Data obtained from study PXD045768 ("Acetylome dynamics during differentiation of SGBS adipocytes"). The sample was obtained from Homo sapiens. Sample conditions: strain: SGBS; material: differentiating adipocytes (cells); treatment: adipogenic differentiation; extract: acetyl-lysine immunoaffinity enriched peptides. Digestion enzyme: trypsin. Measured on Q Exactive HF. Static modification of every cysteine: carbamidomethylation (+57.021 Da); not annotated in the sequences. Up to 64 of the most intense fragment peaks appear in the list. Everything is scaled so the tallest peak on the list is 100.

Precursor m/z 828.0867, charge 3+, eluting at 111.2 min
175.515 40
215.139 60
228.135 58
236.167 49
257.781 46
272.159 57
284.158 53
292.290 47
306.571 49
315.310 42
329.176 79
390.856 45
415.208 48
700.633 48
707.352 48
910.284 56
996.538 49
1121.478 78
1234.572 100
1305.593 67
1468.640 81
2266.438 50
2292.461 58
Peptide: GGLTGLTLTSLYALYNNWEHMK, 90%
Modified residues: none
Calculated mass: 2481.2362 Da
Share of listed intensity explained: 43%
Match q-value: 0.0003
Protein match: Mitochondrial import inner membrane translocase subunit Tim23 (TIMM23, O14925)
Measured neutral mass: 2481.238 Da
Residues the ladder does not order: G1-L3, G5-L11, Y15-E19, H20-K22
Fragment ions:
b(3)	228.14
GLT internal	272.16
b(4)	329.18
y(3)	415.21
y(8)	1121.48
y(9)	1234.57
y(10)	1305.59
y(11)	1468.64